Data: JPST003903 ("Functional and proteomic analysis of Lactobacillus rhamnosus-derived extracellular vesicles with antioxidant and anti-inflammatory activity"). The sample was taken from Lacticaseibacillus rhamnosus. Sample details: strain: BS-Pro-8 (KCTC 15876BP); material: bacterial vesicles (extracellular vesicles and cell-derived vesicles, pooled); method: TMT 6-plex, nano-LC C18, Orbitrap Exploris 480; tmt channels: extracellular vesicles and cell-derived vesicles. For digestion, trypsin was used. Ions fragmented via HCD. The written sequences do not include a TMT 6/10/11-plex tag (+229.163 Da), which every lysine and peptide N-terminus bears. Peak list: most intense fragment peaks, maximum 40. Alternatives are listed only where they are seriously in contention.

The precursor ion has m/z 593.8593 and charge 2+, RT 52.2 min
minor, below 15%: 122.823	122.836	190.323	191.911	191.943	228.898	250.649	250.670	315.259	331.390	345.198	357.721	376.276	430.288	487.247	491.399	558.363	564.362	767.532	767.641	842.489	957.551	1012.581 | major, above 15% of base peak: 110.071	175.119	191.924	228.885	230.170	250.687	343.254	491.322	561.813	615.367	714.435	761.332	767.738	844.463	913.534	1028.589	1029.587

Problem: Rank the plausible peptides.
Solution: LSGQVQAVR 99%

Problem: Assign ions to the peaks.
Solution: [(175.119, "y1"), (844.463, "y8"), (343.254, "b1"), (430.288, "b2"), (615.367, "b4"), (714.435, "b5"), (842.489, "b6"), (913.534, "b7"), (315.259, "a1"), (230.170, "tag ion")]

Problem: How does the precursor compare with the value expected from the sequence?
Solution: The theoretical value, m/z 593.8589, yields a relative error of +0.7 ppm.

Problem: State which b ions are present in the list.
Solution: b1, b2, b4, b5, b6 and b7.